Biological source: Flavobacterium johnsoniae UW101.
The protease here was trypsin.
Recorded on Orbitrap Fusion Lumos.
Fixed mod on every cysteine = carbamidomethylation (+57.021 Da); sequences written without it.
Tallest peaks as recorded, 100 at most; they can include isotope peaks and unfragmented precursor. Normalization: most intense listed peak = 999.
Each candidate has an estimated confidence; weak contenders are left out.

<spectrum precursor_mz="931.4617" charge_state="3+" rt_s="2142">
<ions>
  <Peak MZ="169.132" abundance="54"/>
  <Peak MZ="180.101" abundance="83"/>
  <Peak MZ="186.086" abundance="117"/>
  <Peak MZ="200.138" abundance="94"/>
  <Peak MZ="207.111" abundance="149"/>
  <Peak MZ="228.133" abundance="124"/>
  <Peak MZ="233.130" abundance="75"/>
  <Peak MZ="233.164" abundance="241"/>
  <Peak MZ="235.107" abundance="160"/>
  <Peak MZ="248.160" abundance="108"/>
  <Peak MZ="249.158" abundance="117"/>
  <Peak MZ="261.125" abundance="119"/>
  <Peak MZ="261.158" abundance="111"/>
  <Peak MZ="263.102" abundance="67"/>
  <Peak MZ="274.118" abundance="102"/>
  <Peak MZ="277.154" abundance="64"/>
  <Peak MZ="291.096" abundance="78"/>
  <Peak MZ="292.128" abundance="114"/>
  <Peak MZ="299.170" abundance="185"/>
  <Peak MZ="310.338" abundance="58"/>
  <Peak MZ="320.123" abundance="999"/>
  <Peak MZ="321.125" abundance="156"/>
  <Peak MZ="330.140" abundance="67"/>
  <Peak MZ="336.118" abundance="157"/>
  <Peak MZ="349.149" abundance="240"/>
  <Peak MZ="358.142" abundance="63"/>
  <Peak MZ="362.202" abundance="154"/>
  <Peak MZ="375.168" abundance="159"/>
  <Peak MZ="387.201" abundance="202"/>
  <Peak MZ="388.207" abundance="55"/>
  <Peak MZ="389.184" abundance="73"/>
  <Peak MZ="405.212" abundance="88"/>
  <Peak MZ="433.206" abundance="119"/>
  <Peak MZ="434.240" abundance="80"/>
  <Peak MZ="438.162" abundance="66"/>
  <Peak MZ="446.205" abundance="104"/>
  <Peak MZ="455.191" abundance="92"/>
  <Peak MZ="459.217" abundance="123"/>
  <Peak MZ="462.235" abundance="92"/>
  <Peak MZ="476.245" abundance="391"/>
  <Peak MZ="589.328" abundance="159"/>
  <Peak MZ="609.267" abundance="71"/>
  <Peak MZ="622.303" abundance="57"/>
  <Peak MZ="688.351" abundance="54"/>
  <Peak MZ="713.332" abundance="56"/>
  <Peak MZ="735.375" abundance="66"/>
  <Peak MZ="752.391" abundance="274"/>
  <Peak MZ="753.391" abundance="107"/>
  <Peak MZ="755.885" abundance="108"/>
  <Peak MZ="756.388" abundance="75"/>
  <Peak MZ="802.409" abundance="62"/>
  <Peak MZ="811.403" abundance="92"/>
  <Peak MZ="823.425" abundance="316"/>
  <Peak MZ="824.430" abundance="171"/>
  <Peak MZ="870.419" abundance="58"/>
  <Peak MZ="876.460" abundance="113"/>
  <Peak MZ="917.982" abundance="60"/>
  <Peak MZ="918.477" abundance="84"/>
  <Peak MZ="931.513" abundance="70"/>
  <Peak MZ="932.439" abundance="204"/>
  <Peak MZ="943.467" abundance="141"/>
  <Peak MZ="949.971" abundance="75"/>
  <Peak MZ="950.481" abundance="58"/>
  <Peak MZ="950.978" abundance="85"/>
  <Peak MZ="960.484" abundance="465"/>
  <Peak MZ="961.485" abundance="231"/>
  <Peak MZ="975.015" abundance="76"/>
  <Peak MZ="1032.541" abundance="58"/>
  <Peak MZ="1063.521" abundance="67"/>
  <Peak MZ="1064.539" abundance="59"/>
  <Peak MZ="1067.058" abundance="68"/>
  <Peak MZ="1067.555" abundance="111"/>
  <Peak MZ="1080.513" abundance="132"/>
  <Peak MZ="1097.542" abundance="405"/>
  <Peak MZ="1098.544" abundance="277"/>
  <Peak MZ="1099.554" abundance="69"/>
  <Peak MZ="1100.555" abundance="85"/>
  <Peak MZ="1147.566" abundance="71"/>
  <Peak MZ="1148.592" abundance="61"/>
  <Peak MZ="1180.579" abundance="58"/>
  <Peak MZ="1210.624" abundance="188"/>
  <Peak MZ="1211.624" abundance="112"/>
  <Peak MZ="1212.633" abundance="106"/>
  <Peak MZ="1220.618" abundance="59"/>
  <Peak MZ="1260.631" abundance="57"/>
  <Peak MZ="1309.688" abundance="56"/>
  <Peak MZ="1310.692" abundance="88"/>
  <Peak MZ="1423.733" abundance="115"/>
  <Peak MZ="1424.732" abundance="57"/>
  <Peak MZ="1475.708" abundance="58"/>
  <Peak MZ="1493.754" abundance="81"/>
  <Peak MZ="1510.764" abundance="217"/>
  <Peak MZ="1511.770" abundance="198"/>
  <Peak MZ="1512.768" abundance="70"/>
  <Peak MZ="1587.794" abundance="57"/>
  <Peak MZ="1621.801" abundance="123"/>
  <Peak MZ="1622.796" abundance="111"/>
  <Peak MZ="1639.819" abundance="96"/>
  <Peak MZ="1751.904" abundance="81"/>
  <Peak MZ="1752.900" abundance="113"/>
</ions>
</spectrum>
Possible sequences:
  GDFIYANLM[+15.9949]IQSNVIHHAYLNNTK (0.99)
Molecular formula: C125H190N34O37S
Intensity explained: 80%
Bonds covered: 16 of 23
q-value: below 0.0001
Source protein: GDP-L-fucose synthase (fcl, A5FN44)
Location: 78-101
Neutral mass: 2791.363 Da
Residues whose order the peaks leave open: G1-F3, Y5-L8, I10-Q11, T23-K24
Peak assignments:
ion	m/z
b3	320.123
y8	960.484
y9	1097.542
y4	476.245
y7	823.425
y9 iso1	1098.544
y6	752.391
internal FI-CO	233.164
internal YAN	349.149
y8 iso1	961.485
y13	1510.764
y13 iso1	1511.770
y10	1210.624
internal ANL	299.170
y7 iso1	824.430
internal YA	235.107
internal NLM[+15.9949]	375.168
y5	589.328
b3 iso1	321.125
y3	362.202
internal YA-CO	207.111
y8-NH3	943.467
y9-NH3	1080.513
internal NL	228.133
y4-NH3	459.217
y14-NH3	1621.801
internal LM[+15.9949]	261.125
b4	433.206
internal AN	186.086
internal IY-CO	249.158
y12	1423.733
a3	292.128
y15++	876.460
y15 iso1	1752.900
y10 iso1	1211.624
internal FI	261.158
y14-NH3 iso1	1622.796
y2	248.160
y13++	755.885
y6 iso1	753.391
y10 iso2	1212.633
internal ANLM[+15.9949]	446.205
internal NL-CO	200.138
y14-NH3++	811.403
internal IYAN	462.235
y11 iso1	1310.692
a4	405.212
y9 iso3	1100.555
y16++ iso2	950.978
y16-CH4SO++ iso1	918.477
y15	1751.904
y13-NH3	1493.754
y13++ iso1	756.388
y16++	949.971
internal LM[+15.9949]-CO	233.130
internal M[+15.9949]IQ	389.184
y13 iso2	1512.768
y9 iso2	1099.554
internal DF	263.102
internal QSN	330.140
internal IY	277.154
y20-CH4SO++	1148.592
y16-CH4SO++	917.982
y16++ iso1	950.481
y20++	1180.579
y12 iso1	1424.732
y11	1309.688
internal IHH	388.207